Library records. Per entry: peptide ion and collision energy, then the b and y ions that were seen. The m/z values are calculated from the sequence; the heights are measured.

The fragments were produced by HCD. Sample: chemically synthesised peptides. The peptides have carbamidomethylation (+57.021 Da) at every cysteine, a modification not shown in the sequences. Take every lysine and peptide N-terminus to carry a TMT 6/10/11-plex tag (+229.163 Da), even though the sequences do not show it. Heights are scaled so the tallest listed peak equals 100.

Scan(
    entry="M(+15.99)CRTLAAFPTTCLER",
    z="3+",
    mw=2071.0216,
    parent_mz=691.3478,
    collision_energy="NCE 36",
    productMz=[175.1190, 304.1616, 347.1723, 377.2056, 397.6962, 417.2456, 438.7158, 454.2382, 489.7567, 512.2501, 525.2753, 577.2762, 598.8095, 647.3359, 678.3239, 697.8597, 748.3835, 768.4036, 779.3716, 828.3989, 848.4189, 876.4244, 884.9409, 949.4622, 978.5062, 1023.4928, 1049.5433, 1094.5299, 1165.5670, 1196.6117, 1278.6511, 1379.6987],
    RelativeIntensity=[52, 3, 3, 1, 2, 3, 23, 2, 5, 4, 13, 6, 16, 3, 16, 3, 4, 12, 24, 4, 14, 100, 2, 4, 2, 18, 3, 16, 12, 3, 8, 8],
    annotation=["y1", "y2", "b3++", "b1", "b4++", "y3", "y7++", "b5++", "b6++", "y8++", "b7++", "y4", "b8++", "b9++", "y5", "b10++", "b11++", "y13++", "y6", "b12++", "y14++", "y7", "b13++", "b14++", "b6", "y8", "b7", "y9", "y10", "b8", "y11", "y12"]
)

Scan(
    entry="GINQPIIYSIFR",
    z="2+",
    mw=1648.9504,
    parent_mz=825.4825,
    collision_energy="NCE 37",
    productMz=[175.1190, 287.1917, 322.1874, 400.2757, 435.2714, 514.3187, 522.3035, 642.3773, 685.3668, 739.4300, 798.4509, 852.5141, 911.5349, 965.5981, 1008.5877, 1128.6615, 1136.6462, 1215.6935, 1250.6892, 1328.7776, 1363.7732, 1475.8459],
    RelativeIntensity=[57, 58, 15, 39, 8, 52, 12, 100, 15, 7, 11, 44, 5, 27, 56, 8, 11, 10, 23, 2, 6, 10],
    annotation=["y1", "b1", "y2", "b2", "y3", "b3", "y4", "b4", "y5", "b5", "y6", "b6", "y7", "b7", "y8", "b8", "y9", "b9", "y10", "b10", "y11", "b11"]
)

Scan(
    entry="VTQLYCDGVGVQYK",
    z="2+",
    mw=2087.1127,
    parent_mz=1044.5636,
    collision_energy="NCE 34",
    productMz=[329.2386, 376.2757, 430.2863, 539.3391, 558.3448, 667.3976, 671.4290, 766.4661, 823.4875, 834.4922, 922.5559, 979.5774, 994.5229, 1094.6044, 1109.5498, 1166.5713, 1254.6350, 1265.6398, 1322.6613, 1417.6984],
    RelativeIntensity=[68, 100, 35, 61, 62, 50, 66, 17, 59, 34, 13, 98, 20, 20, 69, 18, 16, 13, 13, 11],
    annotation=["b1", "y1", "b2", "y2", "b3", "y3", "b4", "y4", "y5", "b5", "y6", "y7", "b6", "y8", "b7", "b8", "y9", "b9", "b10", "y10"]
)

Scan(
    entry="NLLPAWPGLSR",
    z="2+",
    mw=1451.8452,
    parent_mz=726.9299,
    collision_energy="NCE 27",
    productMz=[175.1190, 262.1510, 344.2131, 457.2972, 529.3093, 570.3813, 715.3886, 738.4711, 786.4257, 883.4785, 924.5505, 996.5625, 1109.6466, 1278.7407],
    RelativeIntensity=[11, 2, 23, 39, 15, 100, 4, 11, 3, 81, 18, 16, 6, 2],
    annotation=["y1", "y2", "b1", "b2", "y5", "b3", "y6", "b5", "y7", "y8", "b6", "y9", "y10", "b10"]
)

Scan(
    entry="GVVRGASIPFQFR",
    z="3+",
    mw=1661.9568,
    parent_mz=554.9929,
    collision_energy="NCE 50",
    productMz=[175.1190, 287.1917, 321.2184, 322.1874, 347.6872, 349.7292, 385.2477, 386.2601, 428.7637, 450.2459, 485.3285, 533.8322, 597.3143, 607.3664, 641.4296, 671.3956, 694.3671, 769.4882, 807.4512, 856.5202, 894.4832, 965.5203, 969.6043, 1022.5418],
    RelativeIntensity=[100, 39, 13, 19, 1, 4, 11, 87, 79, 15, 47, 10, 20, 2, 2, 5, 40, 3, 3, 7, 5, 2, 2, 9],
    annotation=["y1", "b1", "b4++", "y2", "y5++", "b5++", "b6++", "b2", "b7++", "y3", "b3", "b9++", "y4", "b10++", "b4", "b11++", "y5", "b6", "y6", "b7", "y7", "y8", "b8", "y9"]
)

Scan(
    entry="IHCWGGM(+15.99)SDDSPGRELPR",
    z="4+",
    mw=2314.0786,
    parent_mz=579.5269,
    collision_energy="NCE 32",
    productMz=[175.1190, 240.6602, 272.1717, 320.6756, 343.2543, 385.2558, 412.7405, 413.7152, 442.2260, 456.2565, 470.7367, 480.3132, 513.7700, 544.2544, 571.2834, 612.5981, 614.7994, 640.3438, 645.2839, 688.3171, 702.7973, 714.3296, 716.8279, 745.3386, 826.4232, 838.3783, 883.4446],
    RelativeIntensity=[17, 7, 6, 40, 23, 6, 5, 15, 14, 100, 16, 68, 38, 7, 8, 4, 33, 35, 4, 6, 5, 35, 20, 72, 4, 11, 5],
    annotation=["y1", "b2++", "y2", "b3++", "b1", "y3", "y7++", "b4++", "b5++", "y8++", "b6++", "b2", "y9++", "b7++", "y10++", "y16+++", "y11++", "b3", "b9++", "y12++", "b10++", "b17+++", "y13++", "y14++", "b4", "y15++", "b5"]
)

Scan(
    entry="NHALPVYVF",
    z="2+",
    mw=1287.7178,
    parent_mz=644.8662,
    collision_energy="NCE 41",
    productMz=[166.0863, 265.1547, 333.2003, 344.2131, 381.7266, 431.2608, 481.2720, 552.3091, 665.3932, 762.4460, 861.5144, 1024.5778],
    RelativeIntensity=[5, 9, 43, 11, 9, 4, 44, 79, 100, 4, 11, 1],
    annotation=["y1", "y2", "b4++", "b1", "b5++", "b6++", "b2", "b3", "b4", "b5", "b6", "b7"]
)

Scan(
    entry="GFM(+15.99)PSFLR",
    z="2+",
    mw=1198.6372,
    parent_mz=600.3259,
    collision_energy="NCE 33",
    productMz=[175.1190, 287.1917, 288.2030, 383.6995, 434.2601, 435.2714, 522.3035, 581.2955, 619.3562, 765.3802, 766.3916, 912.4487, 913.4600, 1025.5327],
    RelativeIntensity=[100, 15, 6, 3, 19, 9, 3, 31, 24, 9, 5, 15, 7, 7],
    annotation=["y1", "b1", "y2", "y6++", "b2", "y3", "y4", "b3", "y5", "b5", "y6", "b6", "y7", "b7"]
)